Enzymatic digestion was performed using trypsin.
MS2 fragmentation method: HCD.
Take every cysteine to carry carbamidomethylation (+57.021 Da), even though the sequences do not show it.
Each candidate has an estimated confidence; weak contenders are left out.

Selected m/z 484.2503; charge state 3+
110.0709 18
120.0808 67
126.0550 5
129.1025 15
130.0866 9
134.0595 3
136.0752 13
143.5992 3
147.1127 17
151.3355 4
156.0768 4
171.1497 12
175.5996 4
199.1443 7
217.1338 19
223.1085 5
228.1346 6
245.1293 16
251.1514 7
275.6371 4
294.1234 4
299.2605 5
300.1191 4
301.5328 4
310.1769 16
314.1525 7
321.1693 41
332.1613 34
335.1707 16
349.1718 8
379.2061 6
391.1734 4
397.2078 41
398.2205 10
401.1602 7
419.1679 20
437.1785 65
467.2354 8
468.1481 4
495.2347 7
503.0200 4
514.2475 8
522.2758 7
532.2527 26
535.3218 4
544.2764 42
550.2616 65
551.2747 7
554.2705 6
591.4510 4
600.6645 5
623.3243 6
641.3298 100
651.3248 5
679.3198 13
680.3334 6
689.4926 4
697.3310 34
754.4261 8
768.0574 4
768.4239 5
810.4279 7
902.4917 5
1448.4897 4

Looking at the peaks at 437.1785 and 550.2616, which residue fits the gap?
Taking the difference yields 113.0831, in agreement with leucine or isoleucine (L/I), residue mass 113.0841.

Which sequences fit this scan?
(ac)-EQHLFLPFSYK [99%]

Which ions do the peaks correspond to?
ion	m/z
y5	641.3298
immonium F	120.0808
b3	437.1785
b4	550.2616
y4	544.2764
y3	397.2078
y5++	321.1693
b5	697.3310
int(PFS)	332.1613
b4-H2O	532.2527
b3-H2O	419.1679
int(PF-CO)	217.1338
immonium H	110.0709
y1	147.1127
y2	310.1769
int(PF)	245.1293
y1-H2O	129.1025
b5-H2O	679.3198
immonium Y	136.0752
int(HLF)	398.2205
y1-NH3	130.0866
b5++	349.1718
int(HL)	251.1514
int(PFS-H2O)	314.1525
y5-H2O	623.3243
int(QHL)	379.2061
b4++	275.6371
b2	300.1191